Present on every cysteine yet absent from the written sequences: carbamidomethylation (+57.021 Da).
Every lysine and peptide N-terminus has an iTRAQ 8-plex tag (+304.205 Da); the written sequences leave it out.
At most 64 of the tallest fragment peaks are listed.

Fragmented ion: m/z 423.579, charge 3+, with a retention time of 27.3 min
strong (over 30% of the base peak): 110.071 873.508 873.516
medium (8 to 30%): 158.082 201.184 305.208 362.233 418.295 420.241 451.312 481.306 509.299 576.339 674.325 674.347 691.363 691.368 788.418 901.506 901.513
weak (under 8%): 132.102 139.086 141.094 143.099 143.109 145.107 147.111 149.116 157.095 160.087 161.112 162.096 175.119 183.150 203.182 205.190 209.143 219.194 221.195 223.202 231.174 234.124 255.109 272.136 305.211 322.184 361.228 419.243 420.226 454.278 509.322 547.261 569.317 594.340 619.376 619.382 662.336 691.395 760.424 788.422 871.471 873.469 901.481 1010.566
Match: DRDPLHVI
Confidence: 0.99
Chemical formula: C49[13C]7H93N16[15N]O16; Share of listed intensity explained: 43%; Cleavages seen: 7 of 7; Taxon: Felis catus; Neutral mass: 1267.715 Da; Stretches of unproven order: none
Marked peaks:
y1: 132.102
y2: 231.174
b1: 420.241
b2: 576.339
b3: 691.368
b4: 788.422
b5: 901.506
b7 2+: 569.317
b3-NH3: 674.347
a4: 760.424
a5: 873.508
immonium H: 110.071
cleaved tag: 305.211

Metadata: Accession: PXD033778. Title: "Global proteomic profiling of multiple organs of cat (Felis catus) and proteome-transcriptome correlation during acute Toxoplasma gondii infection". Taxon: Felis catus. Sample details: time: 7 days post-infection. The protease here was trypsin. Recorded on TripleTOF 5600.